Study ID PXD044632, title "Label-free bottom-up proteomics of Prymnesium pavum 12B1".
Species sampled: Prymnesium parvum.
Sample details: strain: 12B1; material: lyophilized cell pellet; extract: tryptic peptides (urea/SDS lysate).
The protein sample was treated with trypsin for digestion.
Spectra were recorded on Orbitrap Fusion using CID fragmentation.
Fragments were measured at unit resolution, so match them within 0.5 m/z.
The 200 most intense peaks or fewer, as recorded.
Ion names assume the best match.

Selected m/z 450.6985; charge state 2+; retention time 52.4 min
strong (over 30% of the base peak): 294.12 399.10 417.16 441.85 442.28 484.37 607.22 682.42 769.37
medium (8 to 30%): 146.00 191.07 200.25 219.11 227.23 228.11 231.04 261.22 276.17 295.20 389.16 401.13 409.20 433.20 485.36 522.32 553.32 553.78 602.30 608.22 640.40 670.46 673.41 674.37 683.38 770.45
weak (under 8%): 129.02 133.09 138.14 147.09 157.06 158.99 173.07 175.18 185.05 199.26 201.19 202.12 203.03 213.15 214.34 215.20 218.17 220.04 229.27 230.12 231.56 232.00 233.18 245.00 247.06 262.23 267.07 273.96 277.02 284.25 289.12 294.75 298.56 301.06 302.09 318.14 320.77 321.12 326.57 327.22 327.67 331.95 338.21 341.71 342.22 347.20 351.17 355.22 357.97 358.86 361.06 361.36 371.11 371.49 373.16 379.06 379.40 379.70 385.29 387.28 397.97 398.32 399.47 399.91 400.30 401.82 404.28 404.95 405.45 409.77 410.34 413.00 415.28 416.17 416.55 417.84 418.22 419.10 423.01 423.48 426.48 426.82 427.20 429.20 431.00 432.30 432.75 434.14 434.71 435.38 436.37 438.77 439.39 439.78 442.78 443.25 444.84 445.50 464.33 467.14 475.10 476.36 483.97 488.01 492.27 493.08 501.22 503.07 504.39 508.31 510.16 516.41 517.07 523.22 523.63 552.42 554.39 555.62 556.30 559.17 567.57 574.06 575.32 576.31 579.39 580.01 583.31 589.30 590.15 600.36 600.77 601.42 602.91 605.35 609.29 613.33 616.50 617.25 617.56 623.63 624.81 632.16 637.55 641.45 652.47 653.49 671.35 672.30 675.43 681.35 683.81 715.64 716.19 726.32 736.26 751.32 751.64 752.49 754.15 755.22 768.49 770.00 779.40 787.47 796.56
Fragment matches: 294.12 (y2+) | 409.20 (y3+) | 522.32 (y4+) | 682.42 (y5+) | 769.37 (y6+) | 219.11 (b2+) | 379.06 (b3+) | 492.27 (b4+) | 607.22 (b5+) | 276.17 (y2-H2O+) | 191.07 (a2+) | 441.85 (precursor-H2O++) | 493.08 (b4+ 13C) | 523.22 (y4+ 13C) | 608.22 (b5+ 13C) | 683.38 (y5+ 13C)
Proposed sequence: MSC(cam)IDFK - 0.99
Modifications: carbamidomethylation on C3 | Theoretical neutral mass: 899.3881 Da | Mass error: -6.3 ppm | Share of listed intensity explained: 33% | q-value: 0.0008 | Protein match: Phosphofructokinase domain-containing protein (AB1Y20_004730, A0AB34IYD4) | Organism: Prymnesium parvum